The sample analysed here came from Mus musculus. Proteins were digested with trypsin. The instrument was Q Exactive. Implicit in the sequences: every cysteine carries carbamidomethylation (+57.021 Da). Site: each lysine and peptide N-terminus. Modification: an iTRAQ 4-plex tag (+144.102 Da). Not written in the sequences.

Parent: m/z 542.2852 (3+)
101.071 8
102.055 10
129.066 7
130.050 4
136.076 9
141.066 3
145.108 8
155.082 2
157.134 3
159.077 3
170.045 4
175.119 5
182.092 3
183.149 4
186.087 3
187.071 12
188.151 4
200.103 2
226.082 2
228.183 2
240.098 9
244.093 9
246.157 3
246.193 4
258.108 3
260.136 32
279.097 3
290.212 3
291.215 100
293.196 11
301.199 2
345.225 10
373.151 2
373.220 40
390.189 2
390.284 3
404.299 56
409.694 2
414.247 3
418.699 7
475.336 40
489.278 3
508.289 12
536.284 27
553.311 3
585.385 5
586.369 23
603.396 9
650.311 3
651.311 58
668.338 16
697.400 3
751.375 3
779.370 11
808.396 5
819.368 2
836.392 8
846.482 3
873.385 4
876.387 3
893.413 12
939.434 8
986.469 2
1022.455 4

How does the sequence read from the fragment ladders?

Neutral precursor mass: 1623.834 Da, from m/z 542.2852 at charge 3+.

y series read C-terminus first; origin at water plus a proton (19.018):
y1 291.215: +272.197 = K(+144.10)
y2 404.299: +113.084 = L/I
y3 475.336: +71.037 = A
y4 603.396: +128.060 = Q
y? 846.482: +243.086 = maybe D + Q, or E + N, or G + W; order not shown
From the last y ion to the whole peptide (MH+): 778.36 = residues not identified by this step

Here is the b series, read from the N-terminus and starting from a proton (1.007):
b1 260.136: +259.129 = D with the terminal +144.10
b2 373.220: +113.084 = L/I
b3 536.284: +163.064 = Y
b4 651.311: +115.027 = D
b5 779.370: +128.059 = Q
b6 836.392: +57.022 = G
b7 893.413: +57.021 = G
b8 1022.455: +129.042 = E

The matching sequence is DIYDQGGEQAIK, which has a calculated mass of 1623.835 Da. The mass differences alone cannot distinguish L from I.

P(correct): 99%
Peaks accounted for: 291.22 y1 | 651.31 b4 | 404.30 y2 | 475.34 y3 | 373.22 b2 | 260.14 b1 | 536.28 b3 | 586.37 y4-NH3 | 508.29 a3 | 187.07 int. GE | 893.41 b7 | 779.37 b5 | 345.23 a2 | 102.06 Imm-E | 603.40 y4 | 244.09 int. DQ | 136.08 Imm-Y | 240.10 int. EQ-H2O | 836.39 b6 | 101.07 Imm-Q | 145.11 tag ion | 808.40 a6 | 585.39 y4-H2O | 1022.46 b8 | 876.39 b7-NH3 | 159.08 int. GE-CO | 751.38 a5 | 258.11 int. EQ | 846.48 y7 | 279.10 int. YD | 186.09 int. QG | 200.10 int. QA | 819.37 b6-NH3